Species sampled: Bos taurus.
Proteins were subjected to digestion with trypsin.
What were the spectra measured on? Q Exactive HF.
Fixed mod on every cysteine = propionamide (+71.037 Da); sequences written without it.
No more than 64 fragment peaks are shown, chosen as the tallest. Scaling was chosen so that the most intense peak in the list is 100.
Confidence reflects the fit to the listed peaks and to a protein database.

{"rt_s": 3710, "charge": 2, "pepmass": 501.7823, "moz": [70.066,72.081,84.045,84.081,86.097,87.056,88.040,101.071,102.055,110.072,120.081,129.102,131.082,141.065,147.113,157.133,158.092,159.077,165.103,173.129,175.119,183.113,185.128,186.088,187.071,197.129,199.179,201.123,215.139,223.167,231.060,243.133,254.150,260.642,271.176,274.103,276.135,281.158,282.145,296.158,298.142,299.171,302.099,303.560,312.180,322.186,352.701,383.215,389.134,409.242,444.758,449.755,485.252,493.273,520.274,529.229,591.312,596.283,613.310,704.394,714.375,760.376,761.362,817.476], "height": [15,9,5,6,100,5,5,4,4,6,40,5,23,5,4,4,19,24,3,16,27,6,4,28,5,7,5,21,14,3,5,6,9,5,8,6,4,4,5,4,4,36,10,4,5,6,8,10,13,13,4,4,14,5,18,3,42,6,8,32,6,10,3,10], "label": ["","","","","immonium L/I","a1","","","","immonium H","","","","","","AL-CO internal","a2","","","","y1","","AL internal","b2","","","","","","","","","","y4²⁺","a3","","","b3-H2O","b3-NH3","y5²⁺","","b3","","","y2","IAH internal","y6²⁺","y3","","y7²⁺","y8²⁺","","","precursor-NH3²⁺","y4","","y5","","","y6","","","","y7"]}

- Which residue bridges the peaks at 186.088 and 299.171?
  The gap amounts to 113.083; the matching residue is leucine or isoleucine (L/I) at residue mass 113.084.

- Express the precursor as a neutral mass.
  A neutral mass of 1001.550 Da follows from (m/z − 1.00728) × 2.

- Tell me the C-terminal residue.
  Arginine, i.e. R.

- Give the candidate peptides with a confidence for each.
  NALIAHAHR, 99%

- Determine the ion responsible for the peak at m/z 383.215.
  For m/z 383.215, the assignment is y3: the last 3 residues (AHR), charge 1+.

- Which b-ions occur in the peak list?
  b2 and b3.

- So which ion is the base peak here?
  That's immonium L/I at m/z 86.097, in other words the immonium ion of leucine or isoleucine.